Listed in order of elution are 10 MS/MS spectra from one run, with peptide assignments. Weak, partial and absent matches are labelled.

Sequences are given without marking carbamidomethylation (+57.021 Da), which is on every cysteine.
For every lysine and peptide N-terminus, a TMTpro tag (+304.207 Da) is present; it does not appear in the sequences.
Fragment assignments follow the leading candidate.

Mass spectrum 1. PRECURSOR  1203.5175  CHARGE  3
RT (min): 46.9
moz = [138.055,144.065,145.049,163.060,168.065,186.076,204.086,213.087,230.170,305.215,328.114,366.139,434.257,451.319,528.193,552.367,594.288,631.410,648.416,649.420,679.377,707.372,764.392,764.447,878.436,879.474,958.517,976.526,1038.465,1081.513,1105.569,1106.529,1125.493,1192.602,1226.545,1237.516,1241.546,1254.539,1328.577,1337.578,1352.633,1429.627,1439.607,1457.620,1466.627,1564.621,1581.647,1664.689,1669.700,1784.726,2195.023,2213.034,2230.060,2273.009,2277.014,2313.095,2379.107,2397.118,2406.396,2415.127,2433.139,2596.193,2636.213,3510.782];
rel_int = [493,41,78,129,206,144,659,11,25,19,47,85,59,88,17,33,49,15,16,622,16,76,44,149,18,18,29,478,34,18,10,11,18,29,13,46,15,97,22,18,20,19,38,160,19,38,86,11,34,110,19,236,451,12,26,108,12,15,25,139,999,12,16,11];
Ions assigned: y1 +K (451.319) | y2 +T (552.367) | y3 +P (649.420) | y4 +D (764.447) | y5 +D (879.474) | y6 +P (976.526) | y7 +E (1105.569) | y8 +S (1192.602) | y9 +C (1352.633) | b1 +E (434.257) | b2 +C (594.288) | b3 +L (707.372) | b4 +G (764.392) | b5 +N (878.436) | b6 +C (1038.465) | b7 +S (1125.493) | b8 +E (1254.539) | b10 +PD (1466.627) | b11 +D (1581.647) | y3-H2O (631.410) | y6-H2O (958.517) | b8-NH3 (1237.516) | b11-NH3 (1564.621) | a3 (679.377) | a8 (1226.545) | HexNAc fragment oxonium (138.055) | HexNAc fragment oxonium (144.065) | HexNAc-2H2O oxonium (168.065) | HexNAc-H2O oxonium (186.076) | HexNAc oxonium (204.086) | HexHexNAc oxonium (366.139) | Hex2HexNAc oxonium (528.193) | Y0 (2230.060) | Y1 (2433.139) | Y2 (2636.213) | int(PD) (213.087) | int(PDD) (328.114) | cleaved tag (305.215)
Best match: ECLGN[Glycan:HexNAc2Hex6]CSEPDDPTK
Reliability: fairly confident
Mods: an N-glycan of composition HexNAc2Hex6 on N5 | Precursor mass error: +0.3 ppm

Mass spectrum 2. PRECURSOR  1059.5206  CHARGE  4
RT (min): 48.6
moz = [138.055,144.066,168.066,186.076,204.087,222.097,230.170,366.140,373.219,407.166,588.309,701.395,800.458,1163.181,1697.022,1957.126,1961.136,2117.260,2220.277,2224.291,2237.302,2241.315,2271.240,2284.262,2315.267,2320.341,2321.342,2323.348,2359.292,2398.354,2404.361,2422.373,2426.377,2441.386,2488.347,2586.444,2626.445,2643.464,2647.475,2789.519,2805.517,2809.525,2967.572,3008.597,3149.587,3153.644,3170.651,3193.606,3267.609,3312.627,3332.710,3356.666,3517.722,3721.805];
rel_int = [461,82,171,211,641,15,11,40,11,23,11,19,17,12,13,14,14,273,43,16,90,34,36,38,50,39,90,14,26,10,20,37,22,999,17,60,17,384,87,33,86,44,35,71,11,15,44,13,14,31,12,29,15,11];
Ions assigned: no ion series assigned
Best match: no confident match

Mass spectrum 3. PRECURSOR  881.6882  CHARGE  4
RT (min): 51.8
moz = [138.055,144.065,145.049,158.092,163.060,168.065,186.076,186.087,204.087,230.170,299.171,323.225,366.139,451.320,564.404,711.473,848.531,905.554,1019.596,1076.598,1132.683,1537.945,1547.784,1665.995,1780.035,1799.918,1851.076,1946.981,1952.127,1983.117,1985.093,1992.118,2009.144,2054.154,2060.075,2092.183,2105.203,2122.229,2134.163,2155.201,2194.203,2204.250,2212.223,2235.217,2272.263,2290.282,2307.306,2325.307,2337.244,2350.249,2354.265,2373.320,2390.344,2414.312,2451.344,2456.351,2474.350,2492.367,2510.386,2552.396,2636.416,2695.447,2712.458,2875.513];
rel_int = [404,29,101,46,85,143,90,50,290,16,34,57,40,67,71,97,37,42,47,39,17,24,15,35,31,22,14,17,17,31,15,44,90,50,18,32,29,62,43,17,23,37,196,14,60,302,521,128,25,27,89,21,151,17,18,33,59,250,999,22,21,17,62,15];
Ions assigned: y1 +K (451.320) | y2 +L (564.404) | y3 +F (711.473) | y4 +H (848.531) | y5 +G (905.554) | y6 +N (1019.596) | y7 +I (1132.683) | HexNAc fragment oxonium (138.055) | HexNAc fragment oxonium (144.065) | HexNAc-2H2O oxonium (168.065) | HexNAc-H2O oxonium (186.076) | HexNAc oxonium (204.087) | HexHexNAc oxonium (366.139) | Y0 (2307.306) | Y1 (2510.386) | Y3 (2875.513) | int(AN-CO) (158.092) | int(AN) (186.087)
Best match: NALGTAN[Glycan:HexNAc2Hex5]QTINGHFLK
Reliability: fairly confident
Mods: an N-glycan of composition HexNAc2Hex5 on N7 | Precursor mass error: +0.5 ppm

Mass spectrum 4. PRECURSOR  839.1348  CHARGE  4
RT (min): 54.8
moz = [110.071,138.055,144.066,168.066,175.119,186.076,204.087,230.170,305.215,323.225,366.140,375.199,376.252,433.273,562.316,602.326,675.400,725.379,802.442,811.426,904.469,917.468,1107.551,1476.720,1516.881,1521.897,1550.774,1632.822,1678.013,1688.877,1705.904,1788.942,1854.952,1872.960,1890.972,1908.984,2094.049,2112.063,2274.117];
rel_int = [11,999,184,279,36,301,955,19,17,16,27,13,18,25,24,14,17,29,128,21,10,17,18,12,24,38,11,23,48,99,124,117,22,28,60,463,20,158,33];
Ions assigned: y1 +R (175.119) | y3 +AE (375.199) | y5 +QV (602.326) | y7 +SL (802.442) | y8 +D (917.468) | b1 +Q (433.273) | b2 +E (562.316) | b3 +L (675.400) | b5 +ND (904.469) | HexNAc fragment oxonium (138.055) | HexNAc fragment oxonium (144.066) | HexNAc-2H2O oxonium (168.066) | HexNAc-H2O oxonium (186.076) | HexNAc oxonium (204.087) | HexHexNAc oxonium (366.140) | Y0 (1705.904) | Y1 (1908.984) | Y2 (2112.063) | Y3 (2274.117) | cleaved tag (305.215)
Best match: QELNDSLQVAER, glycosylated (about 1648 Da of glycan, composition uncertain)
Reliability: fairly confident

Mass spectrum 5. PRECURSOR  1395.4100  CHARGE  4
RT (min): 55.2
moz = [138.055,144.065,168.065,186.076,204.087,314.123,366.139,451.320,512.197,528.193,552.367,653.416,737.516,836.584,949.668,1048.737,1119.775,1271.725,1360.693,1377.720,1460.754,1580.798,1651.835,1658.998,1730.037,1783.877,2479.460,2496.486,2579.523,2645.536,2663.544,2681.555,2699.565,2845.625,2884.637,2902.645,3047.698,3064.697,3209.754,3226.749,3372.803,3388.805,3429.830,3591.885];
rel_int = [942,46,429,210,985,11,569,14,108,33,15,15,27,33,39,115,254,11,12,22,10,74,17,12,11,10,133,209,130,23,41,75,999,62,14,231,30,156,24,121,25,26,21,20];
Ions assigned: y1 +K (451.320) | y2 +T (552.367) | y3 +T (653.416) | y10 (1377.720) | b1 +K (737.516) | b2 +V (836.584) | b3 +L (949.668) | b4 +V (1048.737) | b5 +A (1119.775) | b10 (1658.998) | b11 +A (1730.037) | y10-NH3 (1360.693) | HexNAc fragment oxonium (138.055) | HexNAc fragment oxonium (144.065) | HexNAc-2H2O oxonium (168.065) | HexNAc-H2O oxonium (186.076) | HexNAc oxonium (204.087) | HexHexNAc oxonium (366.139) | HexHexNAcFuc oxonium (512.197) | Hex2HexNAc oxonium (528.193) | Y0 (2496.486) | Y1 (2699.565) | Y1+Fuc (2845.625) | Y2 (2902.645) | Y3 (3064.697) | Y4 (3226.749) | Y5 (3388.805)
Best match: KVLVAPPSEEANTTK, glycosylated (about 3082 Da of glycan, composition uncertain)
Reliability: fairly confident

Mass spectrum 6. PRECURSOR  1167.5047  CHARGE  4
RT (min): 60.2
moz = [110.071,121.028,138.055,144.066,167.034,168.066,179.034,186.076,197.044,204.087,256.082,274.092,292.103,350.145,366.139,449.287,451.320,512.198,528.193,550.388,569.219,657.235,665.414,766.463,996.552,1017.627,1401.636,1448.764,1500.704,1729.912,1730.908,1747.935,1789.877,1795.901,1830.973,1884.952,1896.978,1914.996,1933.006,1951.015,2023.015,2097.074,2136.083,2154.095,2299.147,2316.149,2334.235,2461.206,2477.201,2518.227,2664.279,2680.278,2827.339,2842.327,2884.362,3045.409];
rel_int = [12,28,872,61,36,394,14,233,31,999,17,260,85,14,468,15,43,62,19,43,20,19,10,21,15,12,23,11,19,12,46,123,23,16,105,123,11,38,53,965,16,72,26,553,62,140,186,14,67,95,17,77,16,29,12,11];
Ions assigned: y1 +K (451.320) | y2 +V (550.388) | y3 +D (665.414) | y4 +T (766.463) | y6 +TE (996.552) | HexNAc fragment oxonium (138.055) | HexNAc fragment oxonium (144.066) | HexNAc-2H2O oxonium (168.066) | HexNAc-H2O oxonium (186.076) | HexNAc oxonium (204.087) | NeuAc-H2O oxonium (274.092) | NeuAc oxonium (292.103) | HexHexNAc oxonium (366.139) | HexHexNAcFuc oxonium (512.198) | Hex2HexNAc oxonium (528.193) | HexHexNAcNeuAc oxonium (657.235) | Y0 (1747.935) | Y1 (1951.015) | Y1+Fuc (2097.074) | Y2 (2154.095) | Y3 (2316.149)
Best match: GEN[Glycan:HexNAc6Hex6Fuc1NeuAc2]FTETDVK
Reliability: fairly confident
Mods: an N-glycan of composition HexNAc6Hex6Fuc1NeuAc2 on N3 | Precursor mass error: +4.1 ppm

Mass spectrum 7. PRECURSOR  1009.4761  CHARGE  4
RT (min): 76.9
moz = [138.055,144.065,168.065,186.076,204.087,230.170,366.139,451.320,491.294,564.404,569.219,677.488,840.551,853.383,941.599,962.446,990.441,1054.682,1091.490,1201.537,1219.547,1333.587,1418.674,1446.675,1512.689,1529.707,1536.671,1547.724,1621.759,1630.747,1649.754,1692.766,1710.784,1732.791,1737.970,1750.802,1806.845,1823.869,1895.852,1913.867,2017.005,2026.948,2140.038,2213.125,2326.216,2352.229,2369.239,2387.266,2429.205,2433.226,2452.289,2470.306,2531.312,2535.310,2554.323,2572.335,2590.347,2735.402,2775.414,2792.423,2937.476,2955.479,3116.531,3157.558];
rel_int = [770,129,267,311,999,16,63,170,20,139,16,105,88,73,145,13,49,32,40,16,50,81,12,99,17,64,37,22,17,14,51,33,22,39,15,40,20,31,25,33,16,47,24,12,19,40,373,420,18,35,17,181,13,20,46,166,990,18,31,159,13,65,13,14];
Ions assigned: y1 +K (451.320) | y2 +L (564.404) | y3 +L (677.488) | y4 +Y (840.551) | y5 +T (941.599) | y6 +I (1054.682) | b1 +W (491.294) | b4 +SCD (853.383) | b5 +H (990.441) | b6 +T (1091.490) | b7 +Q (1219.547) | b8 +N (1333.587) | b9 +I (1446.675) | b10 +T (1547.724) | b11 +Y (1710.784) | b12 +L (1823.869) | b7-H2O (1201.537) | b10-H2O (1529.707) | b11-H2O (1692.766) | b12-NH3 (1806.845) | a5 (962.446) | a9 (1418.674) | HexNAc fragment oxonium (138.055) | HexNAc fragment oxonium (144.065) | HexNAc-2H2O oxonium (168.065) | HexNAc-H2O oxonium (186.076) | HexNAc oxonium (204.087) | HexHexNAc oxonium (366.139) | Y0 (2387.266) | Y1 (2590.347) | Y3 (2955.479)
Best match: WSCDHTQNITYLLK plus an N-glycan near 1648 Da; its composition is open
Reliability: fairly confident

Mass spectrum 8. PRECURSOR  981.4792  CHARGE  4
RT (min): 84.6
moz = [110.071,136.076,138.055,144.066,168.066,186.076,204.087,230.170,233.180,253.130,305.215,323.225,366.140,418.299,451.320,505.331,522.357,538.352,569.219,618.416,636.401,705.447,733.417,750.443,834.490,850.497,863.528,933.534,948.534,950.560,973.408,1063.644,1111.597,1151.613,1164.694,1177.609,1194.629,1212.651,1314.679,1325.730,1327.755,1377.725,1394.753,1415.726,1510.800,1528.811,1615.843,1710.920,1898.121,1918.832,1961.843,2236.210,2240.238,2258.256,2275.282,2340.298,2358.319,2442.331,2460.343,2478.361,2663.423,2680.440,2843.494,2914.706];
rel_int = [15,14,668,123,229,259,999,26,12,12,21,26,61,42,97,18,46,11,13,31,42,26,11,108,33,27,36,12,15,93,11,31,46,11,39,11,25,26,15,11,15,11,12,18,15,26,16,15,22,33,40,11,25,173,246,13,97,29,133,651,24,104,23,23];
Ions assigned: y1 +K (451.320) | y2 +A (522.357) | y3 +N (636.401) | y4 +N (750.443) | y5 +I (863.528) | y6 +S (950.560) | y7 +L (1063.644) | y8 +T (1164.694) | y9 +Y (1327.755) | b1 +L (418.299) | b2 +S (505.331) | b3 +L (618.416) | b4 +S (705.447) | b5 +E (834.490) | b6 +N (948.534) | b7 +Y (1111.597) | b8 +T (1212.651) | b9 +L (1325.730) | y4-NH3 (733.417) | y6-NH3 (933.534) | b8-H2O (1194.629) | b10-H2O (1394.753) | HexNAc fragment oxonium (138.055) | HexNAc fragment oxonium (144.066) | HexNAc-2H2O oxonium (168.066) | HexNAc-H2O oxonium (186.076) | HexNAc oxonium (204.087) | HexHexNAc oxonium (366.140) | Y0 (2275.282) | Y1 (2478.361) | Y3 (2843.494) | imm Y (136.076) | cleaved tag (305.215)
Best match: LSLSENYTLSINNAK plus an N-glycan near 1648 Da; its composition is open
Reliability: fairly confident

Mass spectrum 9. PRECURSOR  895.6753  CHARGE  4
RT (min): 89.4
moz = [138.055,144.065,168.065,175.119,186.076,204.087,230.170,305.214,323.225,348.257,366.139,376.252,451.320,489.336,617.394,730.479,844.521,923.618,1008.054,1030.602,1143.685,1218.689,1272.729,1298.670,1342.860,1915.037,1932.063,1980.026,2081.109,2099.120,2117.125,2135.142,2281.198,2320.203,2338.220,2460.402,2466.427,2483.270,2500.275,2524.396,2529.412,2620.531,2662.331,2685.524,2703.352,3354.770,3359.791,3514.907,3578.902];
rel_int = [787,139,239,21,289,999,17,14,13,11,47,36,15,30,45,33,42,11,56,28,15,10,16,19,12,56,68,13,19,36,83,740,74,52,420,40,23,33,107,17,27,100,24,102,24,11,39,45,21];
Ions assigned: y1 +R (175.119) | b1 +A (376.252) | b2 +L (489.336) | b3 +Q (617.394) | b4 +L (730.479) | b5 +N (844.521) | b6 +W (1030.602) | b7 +L (1143.685) | b8 +E (1272.729) | a1 (348.257) | HexNAc fragment oxonium (138.055) | HexNAc fragment oxonium (144.065) | HexNAc-2H2O oxonium (168.065) | HexNAc-H2O oxonium (186.076) | HexNAc oxonium (204.087) | HexHexNAc oxonium (366.139) | Y0 (1932.063) | Y1 (2135.142) | Y1+Fuc (2281.198) | Y2 (2338.220) | Y3 (2500.275) | Y4 (2662.331) | cleaved tag (305.214)
Best match: ALQLNWLENGN[Glycan:HexNAc5Hex3Fuc1]LSR
Reliability: fairly confident
Mods: an N-glycan of composition HexNAc5Hex3Fuc1 on N11 | Precursor mass error: +1.1 ppm

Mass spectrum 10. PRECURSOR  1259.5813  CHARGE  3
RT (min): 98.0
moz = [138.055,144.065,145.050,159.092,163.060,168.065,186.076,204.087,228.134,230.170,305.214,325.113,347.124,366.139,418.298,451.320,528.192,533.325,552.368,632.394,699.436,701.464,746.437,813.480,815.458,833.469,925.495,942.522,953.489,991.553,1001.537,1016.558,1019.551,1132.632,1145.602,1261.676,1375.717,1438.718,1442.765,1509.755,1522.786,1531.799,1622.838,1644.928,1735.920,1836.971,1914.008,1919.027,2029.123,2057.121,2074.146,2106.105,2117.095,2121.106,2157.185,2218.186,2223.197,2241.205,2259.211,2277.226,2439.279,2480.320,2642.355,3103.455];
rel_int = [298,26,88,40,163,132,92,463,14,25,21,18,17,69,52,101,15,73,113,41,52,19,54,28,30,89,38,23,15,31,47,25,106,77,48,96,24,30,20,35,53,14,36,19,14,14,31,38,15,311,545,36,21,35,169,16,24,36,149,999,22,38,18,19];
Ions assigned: y1 +K (451.320) | y2 +T (552.368) | y3 +F (699.436) | y4 +N (813.480) | y5 +E (942.522) | y9 (1442.765) | b1 +I (418.298) | b2 +D (533.325) | b3 +V (632.394) | b4 +N (746.437) | b5 +S (833.469) | b6 +W (1019.551) | b7 +I (1132.632) | b8 +E (1261.676) | b9 +N (1375.717) | b10 +F (1522.786) | y5-NH3 (925.495) | b5-H2O (815.458) | b6-H2O (1001.537) | a6 (991.553) | HexNAc fragment oxonium (138.055) | HexNAc fragment oxonium (144.065) | HexNAc-2H2O oxonium (168.065) | HexNAc-H2O oxonium (186.076) | HexNAc oxonium (204.087) | HexHexNAc oxonium (366.139) | Hex2HexNAc oxonium (528.192) | Y0 (2074.146) | Y1 (2277.226) | Y2 (2480.320) | Y3 (2642.355) | imm W (159.092) | cleaved tag (305.214)
Best match: IDVNSWIEN[Glycan:HexNAc2Hex8]FTK
Reliability: fairly confident
Mods: an N-glycan of composition HexNAc2Hex8 on N9 | Precursor mass error: +0.4 ppm

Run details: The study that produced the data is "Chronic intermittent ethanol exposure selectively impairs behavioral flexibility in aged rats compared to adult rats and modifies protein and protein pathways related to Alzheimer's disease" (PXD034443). Species of origin: Rattus norvegicus. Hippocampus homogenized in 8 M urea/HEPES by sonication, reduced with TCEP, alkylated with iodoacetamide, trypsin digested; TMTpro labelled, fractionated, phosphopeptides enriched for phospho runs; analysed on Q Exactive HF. The sample: material: hippocampus; time: young adult (8 weeks old at start); tmt mix: ethanol gavage and water gavage rats; fraction: 9. The protease here was trypsin. The mass spectrometer was Q Exactive HF.